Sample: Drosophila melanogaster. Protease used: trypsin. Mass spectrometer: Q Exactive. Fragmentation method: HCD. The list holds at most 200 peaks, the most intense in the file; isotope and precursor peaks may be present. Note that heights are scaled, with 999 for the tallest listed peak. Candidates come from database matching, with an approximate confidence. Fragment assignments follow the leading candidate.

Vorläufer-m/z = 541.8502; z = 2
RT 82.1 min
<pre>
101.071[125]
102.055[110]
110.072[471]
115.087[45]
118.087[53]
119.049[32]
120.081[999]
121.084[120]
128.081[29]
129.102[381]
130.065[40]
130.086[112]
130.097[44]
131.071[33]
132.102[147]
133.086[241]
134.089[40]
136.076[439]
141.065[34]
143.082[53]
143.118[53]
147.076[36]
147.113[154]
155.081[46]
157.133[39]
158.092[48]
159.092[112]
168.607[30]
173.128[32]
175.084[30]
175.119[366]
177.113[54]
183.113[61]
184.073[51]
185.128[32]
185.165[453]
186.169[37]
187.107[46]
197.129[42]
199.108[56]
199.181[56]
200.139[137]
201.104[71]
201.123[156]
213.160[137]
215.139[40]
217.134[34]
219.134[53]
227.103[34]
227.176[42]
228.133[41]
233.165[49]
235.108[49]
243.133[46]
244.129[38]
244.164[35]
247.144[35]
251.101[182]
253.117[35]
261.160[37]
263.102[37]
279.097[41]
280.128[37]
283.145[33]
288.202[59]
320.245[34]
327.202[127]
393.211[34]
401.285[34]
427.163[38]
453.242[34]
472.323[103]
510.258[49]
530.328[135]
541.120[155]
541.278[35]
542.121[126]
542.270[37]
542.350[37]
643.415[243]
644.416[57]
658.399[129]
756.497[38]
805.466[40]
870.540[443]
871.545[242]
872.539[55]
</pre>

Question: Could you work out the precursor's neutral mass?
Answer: Subtract 1.00728 from the m/z and multiply the result by 2: 1081.686 Da.

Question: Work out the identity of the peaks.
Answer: [(102.055, "imm(E)"), (158.092, "y1-17"), (175.119, "y1"), (185.165, "a2"), (186.169, "a2 13C"), (213.160, "b2"), (288.202, "y2"), (327.202, "b3"), (401.285, "y3"), (530.328, "y4"), (643.415, "y5"), (644.416, "y5 13C"), (756.497, "y6"), (870.540, "y7"), (871.545, "y7 13C")]

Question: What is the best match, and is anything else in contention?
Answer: IVNLLELIR - secure, 99%

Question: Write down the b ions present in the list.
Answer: b2 and b3.

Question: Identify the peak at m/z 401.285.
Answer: At m/z 401.285: y3, corresponding to the last 3 residues (LIR), charge 1+.

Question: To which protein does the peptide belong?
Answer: Uncharacterized protein (Dmel\CG4554, Q9W246), residues 1020 to 1028.